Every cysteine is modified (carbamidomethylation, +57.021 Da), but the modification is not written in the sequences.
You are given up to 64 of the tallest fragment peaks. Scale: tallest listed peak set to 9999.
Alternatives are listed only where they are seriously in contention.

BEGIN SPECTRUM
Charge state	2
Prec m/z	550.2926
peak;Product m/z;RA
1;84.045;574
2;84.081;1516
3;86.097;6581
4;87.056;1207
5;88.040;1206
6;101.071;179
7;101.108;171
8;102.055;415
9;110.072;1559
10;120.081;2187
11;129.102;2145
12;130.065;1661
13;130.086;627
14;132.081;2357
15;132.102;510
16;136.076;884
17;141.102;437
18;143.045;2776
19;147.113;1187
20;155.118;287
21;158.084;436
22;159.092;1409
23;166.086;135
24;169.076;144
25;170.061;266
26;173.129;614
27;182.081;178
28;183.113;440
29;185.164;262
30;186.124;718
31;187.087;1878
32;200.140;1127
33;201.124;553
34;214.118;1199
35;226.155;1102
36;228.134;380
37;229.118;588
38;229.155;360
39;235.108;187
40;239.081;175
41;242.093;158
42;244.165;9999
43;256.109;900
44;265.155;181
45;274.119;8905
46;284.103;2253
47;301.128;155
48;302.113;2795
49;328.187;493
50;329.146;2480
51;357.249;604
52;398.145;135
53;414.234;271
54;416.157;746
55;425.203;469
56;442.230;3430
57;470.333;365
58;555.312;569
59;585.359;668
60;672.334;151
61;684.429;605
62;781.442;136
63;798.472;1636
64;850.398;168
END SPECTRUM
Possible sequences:
* DWNVDLIPK (almost certain, 99%)
Modified residues: none | Formula: C51H78N12O15 | Calculated mass: 1098.5710 Da | Matched intensity: 70% | Backbone bonds with an ion: 7 of 8 | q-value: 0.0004 | Residues the ladder does not order: D1-W2
Fragment matches: 84.081 immonium K-NH3; 86.097 immonium L/I; 87.056 immonium N; 88.040 a1; 101.108 immonium K; 129.102 y1-H2O; 130.086 y1-NH3; 147.113 y1; 159.092 immonium W; 186.124 NV-CO internal; 201.124 DL-CO internal; 214.118 NV internal; 226.155 y2-H2O; 229.118 DL internal; 244.165 y2; 274.119 a2; 284.103 b2-H2O; 301.128 WN internal; 302.113 b2; 328.187 VDL internal; 329.146 NVD internal; 357.249 y3; 398.145 b3-H2O; 416.157 b3; 442.230 NVDL internal; 470.333 y4; 585.359 y5; 684.429 y6; 781.442 y7-NH3; 798.472 y7

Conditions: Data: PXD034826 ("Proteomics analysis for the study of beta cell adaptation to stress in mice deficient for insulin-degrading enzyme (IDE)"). The sample was taken from Mus musculus. Experimental condition: strain: NOD; material: pancreatic islets. Peptides were generated by digestion with trypsin. Instrument of acquisition: timsTOF. These are deconvoluted peaks, so an ion of higher charge, the precursor included, can appear at its 1+ m/z.